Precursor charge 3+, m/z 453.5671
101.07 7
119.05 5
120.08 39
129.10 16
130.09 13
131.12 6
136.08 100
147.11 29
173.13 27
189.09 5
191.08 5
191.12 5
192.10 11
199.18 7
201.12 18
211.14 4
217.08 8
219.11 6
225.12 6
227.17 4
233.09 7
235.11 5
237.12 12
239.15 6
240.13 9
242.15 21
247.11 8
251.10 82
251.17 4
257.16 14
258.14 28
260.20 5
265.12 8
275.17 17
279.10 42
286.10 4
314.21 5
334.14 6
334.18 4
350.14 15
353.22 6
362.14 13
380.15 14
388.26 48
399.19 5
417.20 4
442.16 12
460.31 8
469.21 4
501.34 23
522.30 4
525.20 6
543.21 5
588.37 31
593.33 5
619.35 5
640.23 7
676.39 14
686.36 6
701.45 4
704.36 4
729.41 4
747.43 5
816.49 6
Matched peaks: 147.11 [y1 +K]; 275.17 [y2 +Q]; 388.26 [y3 +L]; 501.34 [y4 +I]; 251.17 [y4++]; 588.37 [y5 +S]; 701.45 [y6 +L]; 816.49 [y7 +D]; 279.10 [b2 +DY]; 442.16 [b3 +Y]; 543.21 [b4 +T]; 129.10 [y1-H2O]; 130.09 [y1-NH3]; 257.16 [y2-H2O]; 258.14 [y2-NH3]; 525.20 [b4-H2O]; 640.23 [b5-H2O]; 251.10 [a2]; 173.13 [LS-CO internal]; 189.09 [TD-CO internal]; 199.18 [IL-CO internal]; 201.12 [LS internal]; 217.08 [TD internal]; 227.17 [IL internal]; 237.12 [YT-CO internal]; 242.15 [LQ internal]; 247.11 [YT-H2O internal]; 265.12 [YT internal]; 314.21 [LSI internal]; 362.14 [YTD-H2O internal]; 380.15 [YTD internal]; 417.20 [TDLS internal]; 101.07 [Q immonium]; 136.08 [Y immonium]
Call: DYYTDLSILQK (prob. 0.99)
Calculated mass: 1357.6765 Da
Protein's organism: Homo sapiens
Order not shown by the fragments: D1-Y2
Likely interfering peptide: YDAFLASESLIK [z=3] - 260.20 [y2]; 350.14 [b3]; 460.31 [y4]; 676.39 [y6]; 747.43 [y7]

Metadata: The sample under study is from Homo sapiens. Sample conditions: material: colorectal tissue, microdissected cells (FFPE); clinical group: adenoma. Digestion enzyme: trypsin. Ions fragmented via HCD.